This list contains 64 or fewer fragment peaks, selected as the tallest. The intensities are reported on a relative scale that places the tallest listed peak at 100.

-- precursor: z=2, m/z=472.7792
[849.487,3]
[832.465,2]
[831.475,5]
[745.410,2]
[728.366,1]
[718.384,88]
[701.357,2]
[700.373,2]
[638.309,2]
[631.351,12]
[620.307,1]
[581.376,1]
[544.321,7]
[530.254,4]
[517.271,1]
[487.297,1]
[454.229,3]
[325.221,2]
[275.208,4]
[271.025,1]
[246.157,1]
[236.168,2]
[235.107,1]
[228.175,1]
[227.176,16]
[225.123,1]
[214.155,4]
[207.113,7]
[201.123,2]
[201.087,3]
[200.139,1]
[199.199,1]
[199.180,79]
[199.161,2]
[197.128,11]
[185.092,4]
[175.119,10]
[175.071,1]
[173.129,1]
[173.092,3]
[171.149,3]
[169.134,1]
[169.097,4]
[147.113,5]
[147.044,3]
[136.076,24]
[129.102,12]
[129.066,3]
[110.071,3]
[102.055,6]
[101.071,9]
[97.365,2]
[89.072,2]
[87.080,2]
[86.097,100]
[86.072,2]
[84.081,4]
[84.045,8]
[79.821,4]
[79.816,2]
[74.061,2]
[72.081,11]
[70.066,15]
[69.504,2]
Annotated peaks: y1 (175.119) | y4 (487.297) | y5 (544.321) | y6 (631.351) | y7 (718.384) | y8 (831.475) | b2 (227.176) | y7-H2O (700.373) | y7-NH3 (701.357) | a2 (199.180) | int GA (129.066) | int IS-CO (173.129) | int SS (175.071) | int IS (201.123) | imm. Q-NH3 (84.045) | imm. L/I (86.097) | imm. Q (101.071)
Possible sequences: {"LISSGAQLR": "99%"}
Modified residues: none | Calculated mass: 943.5451 Da | Mass error: -1.3 ppm | Share of listed intensity explained: 66% | From protein: TRAP dicarboxylate transporter-DctP subunit (Pden_0193, A1AYG5) | Protein positions: 290-298 | Taxon: Paracoccus denitrificans | Order taken from the database: A6-L8

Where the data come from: Sample origin: Paracoccus denitrificans SD1. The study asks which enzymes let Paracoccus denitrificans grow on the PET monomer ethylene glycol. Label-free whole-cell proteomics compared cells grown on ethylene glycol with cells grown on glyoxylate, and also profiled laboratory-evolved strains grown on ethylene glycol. Conditions of this sample: material: cells. Digestion protease: trypsin. The fragmentation method was HCD, and the measurements were made on Orbitrap Exploris 480.